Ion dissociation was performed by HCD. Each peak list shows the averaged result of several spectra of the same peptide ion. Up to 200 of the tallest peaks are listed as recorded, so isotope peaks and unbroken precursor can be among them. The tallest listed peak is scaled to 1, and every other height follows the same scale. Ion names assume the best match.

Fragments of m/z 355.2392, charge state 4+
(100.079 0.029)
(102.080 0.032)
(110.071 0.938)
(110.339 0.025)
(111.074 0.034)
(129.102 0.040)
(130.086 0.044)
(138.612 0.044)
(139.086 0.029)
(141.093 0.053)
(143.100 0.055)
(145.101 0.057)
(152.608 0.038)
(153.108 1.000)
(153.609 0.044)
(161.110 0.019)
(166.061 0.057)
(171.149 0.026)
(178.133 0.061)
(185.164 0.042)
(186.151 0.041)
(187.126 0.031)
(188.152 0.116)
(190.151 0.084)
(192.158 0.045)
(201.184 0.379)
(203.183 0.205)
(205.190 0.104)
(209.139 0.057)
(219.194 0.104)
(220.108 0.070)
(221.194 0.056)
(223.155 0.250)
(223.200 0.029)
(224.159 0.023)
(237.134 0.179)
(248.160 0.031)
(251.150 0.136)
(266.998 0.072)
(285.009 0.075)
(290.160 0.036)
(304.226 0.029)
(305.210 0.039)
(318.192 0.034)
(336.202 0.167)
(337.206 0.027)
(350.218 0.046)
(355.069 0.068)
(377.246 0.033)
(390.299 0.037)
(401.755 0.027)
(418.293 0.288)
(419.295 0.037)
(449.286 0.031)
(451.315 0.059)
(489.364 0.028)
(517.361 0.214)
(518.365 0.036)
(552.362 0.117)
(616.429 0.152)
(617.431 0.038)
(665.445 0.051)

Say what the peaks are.
110.071 imm(H), 111.074 imm(H) isotope, 305.210 tag ion, 336.202 int VVH, 337.206 int VVH isotope, 350.218 int VHI, 377.246 b4++, 390.299 a1, 401.755 y4++, 418.293 b1, 419.295 b1 isotope, 449.286 int VVHI, 451.315 y1, 489.364 a2, 517.361 b2, 518.365 b2 isotope, 552.362 y2, 616.429 b3, 617.431 b3 isotope, 665.445 y3

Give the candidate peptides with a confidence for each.
[+304.2054]-LVVHITK[+304.2054]
How sure: 99%

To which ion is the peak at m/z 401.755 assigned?
It is y4++ at m/z 401.755: the last 4 residues (HITK), charge 2+.

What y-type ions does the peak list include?
y1, y2, y3 and y4.

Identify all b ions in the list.
b1, b2, b3 and b4.